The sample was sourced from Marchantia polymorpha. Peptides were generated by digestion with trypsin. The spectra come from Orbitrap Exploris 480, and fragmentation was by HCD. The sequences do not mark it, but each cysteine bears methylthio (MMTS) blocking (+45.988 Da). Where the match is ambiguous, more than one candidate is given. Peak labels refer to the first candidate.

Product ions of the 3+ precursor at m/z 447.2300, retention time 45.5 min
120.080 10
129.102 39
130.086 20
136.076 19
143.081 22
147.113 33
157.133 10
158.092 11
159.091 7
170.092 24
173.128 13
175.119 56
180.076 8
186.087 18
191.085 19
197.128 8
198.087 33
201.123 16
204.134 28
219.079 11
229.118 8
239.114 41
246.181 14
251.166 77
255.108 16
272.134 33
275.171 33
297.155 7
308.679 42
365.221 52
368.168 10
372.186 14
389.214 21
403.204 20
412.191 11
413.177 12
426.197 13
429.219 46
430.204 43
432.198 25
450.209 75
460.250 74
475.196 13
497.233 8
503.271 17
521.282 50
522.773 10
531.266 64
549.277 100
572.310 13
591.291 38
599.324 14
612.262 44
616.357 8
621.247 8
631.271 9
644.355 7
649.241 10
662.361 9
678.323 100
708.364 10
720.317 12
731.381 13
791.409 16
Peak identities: 147.113 = y1 | 204.134 = y2 | 275.171 = y3 | 389.214 = y4 | 460.250 = y5 | 591.291 = y6 | 678.323 = y7 | 791.409 = y8 | 522.773 = y11^2+ | 239.114 = b2 | 450.209 = b5 | 549.277 = b6 | 662.361 = b7 | 129.102 = y1-H2O | 130.086 = y1-NH3 | 372.186 = y4-NH3 | 432.198 = b5-H2O | 531.266 = b6-H2O | 644.355 = b7-H2O | 731.381 = b8-H2O | 521.282 = a6 | 158.092 = int(AN-CO) | 173.128 = int(LS-CO) | 186.087 = int(AN) | 191.085 = int(SM-CO) | 201.123 = int(LS) | 219.079 = int(SM) | 403.204 = int(LSMA)
What it could be: {"HTGPGVLSMANAGK": "confident"}
Elemental formula: C56H94N18O18S
Mass error: -2.4 ppm
Matched intensity: 55%
Backbone bonds with an ion: 11 of 13
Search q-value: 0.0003
Protein: Peptidyl-prolyl cis-trans isomerase (AXG93_3932s1030, A0A176VHH1)
Species: Marchantia polymorpha
Measured neutral mass: 1338.668 Da
Stretches of unproven order: H1-T2, P4-G5